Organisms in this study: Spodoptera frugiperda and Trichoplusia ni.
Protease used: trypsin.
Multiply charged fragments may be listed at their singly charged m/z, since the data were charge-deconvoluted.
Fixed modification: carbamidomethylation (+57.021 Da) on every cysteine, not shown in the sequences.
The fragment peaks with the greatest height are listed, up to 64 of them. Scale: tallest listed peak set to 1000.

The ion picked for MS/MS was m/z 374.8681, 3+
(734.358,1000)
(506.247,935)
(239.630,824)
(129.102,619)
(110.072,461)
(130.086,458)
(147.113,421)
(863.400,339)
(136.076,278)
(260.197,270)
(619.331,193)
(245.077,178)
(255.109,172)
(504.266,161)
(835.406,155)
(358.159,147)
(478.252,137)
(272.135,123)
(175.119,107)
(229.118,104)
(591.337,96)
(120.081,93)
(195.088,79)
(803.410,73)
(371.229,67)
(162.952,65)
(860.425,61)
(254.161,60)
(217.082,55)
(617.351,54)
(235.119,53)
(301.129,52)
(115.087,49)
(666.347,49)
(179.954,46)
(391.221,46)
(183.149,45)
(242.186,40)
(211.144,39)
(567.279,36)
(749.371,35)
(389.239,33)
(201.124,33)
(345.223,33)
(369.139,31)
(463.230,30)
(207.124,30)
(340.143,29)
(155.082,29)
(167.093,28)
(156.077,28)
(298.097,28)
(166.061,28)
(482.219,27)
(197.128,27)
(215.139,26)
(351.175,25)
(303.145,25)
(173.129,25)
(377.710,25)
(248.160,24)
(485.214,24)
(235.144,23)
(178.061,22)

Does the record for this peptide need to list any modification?
The answer is no.

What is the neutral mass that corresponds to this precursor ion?
The calculation (m/z − 1.00728) × 3 returns 1121.582 Da.

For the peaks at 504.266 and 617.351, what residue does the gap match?
The separation is 113.085, consistent with leucine or isoleucine (L/I) at residue mass 113.084.

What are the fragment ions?
147.113 -> y1 | 260.197 -> y2 | 389.239 -> y3 | 504.266 -> y4 | 617.351 -> y5 | 377.710 -> y6(2+) | 272.135 -> b2 | 506.247 -> b4 | 619.331 -> b5 | 734.358 -> b6 | 863.400 -> b7 | 129.102 -> y1-H2O | 130.086 -> y1-NH3 | 242.186 -> y2-H2O | 371.229 -> y3-H2O | 255.109 -> b2-NH3 | 351.175 -> b3-H2O | 478.252 -> a4 | 591.337 -> a5 | 835.406 -> a7 | 201.124 -> int ID-CO | 207.124 -> int PH-CO | 217.082 -> int DE-CO | 229.118 -> int ID | 235.119 -> int PH | 245.077 -> int DE | 254.161 -> int RP | 358.159 -> int IDE | 391.221 -> int RPH | 463.230 -> int PHID | 110.072 -> immonium H

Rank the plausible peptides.
* DRPHIDELK (0.99)

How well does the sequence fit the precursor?
Calc. m/z 374.8683, error -0.4 ppm.